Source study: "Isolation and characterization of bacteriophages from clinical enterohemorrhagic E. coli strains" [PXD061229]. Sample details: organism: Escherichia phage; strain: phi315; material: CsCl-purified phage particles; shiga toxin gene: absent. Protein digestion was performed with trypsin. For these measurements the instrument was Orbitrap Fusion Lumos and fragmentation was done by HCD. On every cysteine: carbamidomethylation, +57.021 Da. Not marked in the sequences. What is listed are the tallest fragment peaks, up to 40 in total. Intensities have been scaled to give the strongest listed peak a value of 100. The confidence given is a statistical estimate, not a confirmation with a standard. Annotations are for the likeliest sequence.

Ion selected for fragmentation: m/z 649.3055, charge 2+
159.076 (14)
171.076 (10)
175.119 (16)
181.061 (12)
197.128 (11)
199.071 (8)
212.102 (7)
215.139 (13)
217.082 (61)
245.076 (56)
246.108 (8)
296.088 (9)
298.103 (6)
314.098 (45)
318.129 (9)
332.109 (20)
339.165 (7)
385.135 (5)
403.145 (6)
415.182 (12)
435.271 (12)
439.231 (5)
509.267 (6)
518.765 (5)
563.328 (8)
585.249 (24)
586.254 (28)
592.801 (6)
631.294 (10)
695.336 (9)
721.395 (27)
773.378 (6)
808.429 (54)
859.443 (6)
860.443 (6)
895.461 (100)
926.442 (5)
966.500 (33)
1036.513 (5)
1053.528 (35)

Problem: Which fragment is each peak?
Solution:
175.12  y1
435.27  y3
563.33  y4
721.40  y6
808.43  y7
895.46  y8
966.50  y9
1053.53  y10
245.08  b2
332.11  b3
403.15  b4
439.23  y8-H2O²⁺
1036.51  y10-NH3
314.10  b3-H2O
385.14  b4-H2O
217.08  a2
159.08  int SA
246.11  int SAS

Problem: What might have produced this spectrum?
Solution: DESASSASQFIR
Confidence: 99%